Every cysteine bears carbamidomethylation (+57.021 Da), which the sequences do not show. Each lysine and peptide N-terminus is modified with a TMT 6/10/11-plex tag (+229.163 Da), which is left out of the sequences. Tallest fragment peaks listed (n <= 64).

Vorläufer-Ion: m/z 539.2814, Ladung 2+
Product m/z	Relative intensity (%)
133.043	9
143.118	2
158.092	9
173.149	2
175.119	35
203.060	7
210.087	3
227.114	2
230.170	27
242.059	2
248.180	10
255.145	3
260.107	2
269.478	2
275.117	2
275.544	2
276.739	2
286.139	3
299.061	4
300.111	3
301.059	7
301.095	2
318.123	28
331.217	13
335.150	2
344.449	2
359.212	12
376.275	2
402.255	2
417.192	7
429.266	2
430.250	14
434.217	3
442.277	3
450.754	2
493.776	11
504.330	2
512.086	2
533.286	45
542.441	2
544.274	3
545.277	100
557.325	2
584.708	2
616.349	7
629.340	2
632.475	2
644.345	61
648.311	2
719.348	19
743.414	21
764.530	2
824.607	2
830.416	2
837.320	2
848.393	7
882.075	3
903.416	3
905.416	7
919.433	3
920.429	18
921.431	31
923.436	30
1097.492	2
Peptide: EADVVCR
Assignment confidence: secure, 99%
Other possibilities: n/a
Precursor mass error: -0.5 ppm; Backbone bonds with an ion: 6 of 6; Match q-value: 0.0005; Source protein: Scavenger receptor cysteine-rich type 1 protein M130 (CD163, Q86VB7); Position in protein: 406-412; Organism: Homo sapiens; Order not fixed by the main ion series: none
Annotated peaks:
immonium C(cam) 133.043
y1-NH3+ 158.092
y1+ 175.119
tag ion 230.170
VC internal 260.107
ADV internal 286.139
y2-NH3+ 318.123
a1+ 331.217
y2+ 335.150
b1+ 359.212
a2+ 402.255
y3-NH3+ 417.192
b2+ 430.250
y3+ 434.217
y4+ 533.286
b3+ 545.277
a4+ 616.349
b4+ 644.345
y5+ 648.311
y6+ 719.348
b5+ 743.414

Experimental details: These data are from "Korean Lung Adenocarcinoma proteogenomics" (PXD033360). Organism: Homo sapiens. Proteins were cut into peptides with trypsin. Setup: Q Exactive, HCD.